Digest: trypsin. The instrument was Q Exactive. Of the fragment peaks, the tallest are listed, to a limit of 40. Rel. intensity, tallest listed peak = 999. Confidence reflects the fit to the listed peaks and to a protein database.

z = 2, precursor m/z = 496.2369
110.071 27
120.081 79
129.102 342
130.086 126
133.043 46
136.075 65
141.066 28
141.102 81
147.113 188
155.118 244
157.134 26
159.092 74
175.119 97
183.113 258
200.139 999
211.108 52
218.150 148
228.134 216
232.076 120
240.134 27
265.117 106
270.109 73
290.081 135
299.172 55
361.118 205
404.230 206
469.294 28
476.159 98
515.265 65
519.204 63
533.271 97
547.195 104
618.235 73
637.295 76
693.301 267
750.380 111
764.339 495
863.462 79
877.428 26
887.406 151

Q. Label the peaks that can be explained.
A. 147.113 y1 +K; 218.150 y2 +A; 404.230 y3 +W; 533.271 y4 +E; 693.301 y5 +C(cam); 764.339 y6 +A; 877.428 y7 +L; 228.134 b2 +NL; 299.172 b3 +A; 129.102 y1-H2O; 130.086 y1-NH3; 515.265 y4-H2O; 211.108 b2-NH3; 200.139 a2; 232.076 internal-AC(cam); 290.081 internal-C(cam)E; 361.118 internal-AC(cam)E; 476.159 internal-C(cam)EW; 547.195 internal-AC(cam)EW; 133.043 Imm-C(cam); 159.092 Imm-W

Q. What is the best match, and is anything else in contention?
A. NLAC(cam)EWAK
ID confidence: very high, 99%
Other possibilities: none close

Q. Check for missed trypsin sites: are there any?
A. Zero missed sites.

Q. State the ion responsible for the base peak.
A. The identity of the m/z 200.139 peak is a2: the first 2 residues (NL), charge 1+, minus CO.

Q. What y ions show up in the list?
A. y1, y2, y3, y4, y5, y6 and y7.

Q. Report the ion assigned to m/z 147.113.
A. m/z: 147.113 | Ion: y1 | Description: the last residue (K), charge 1+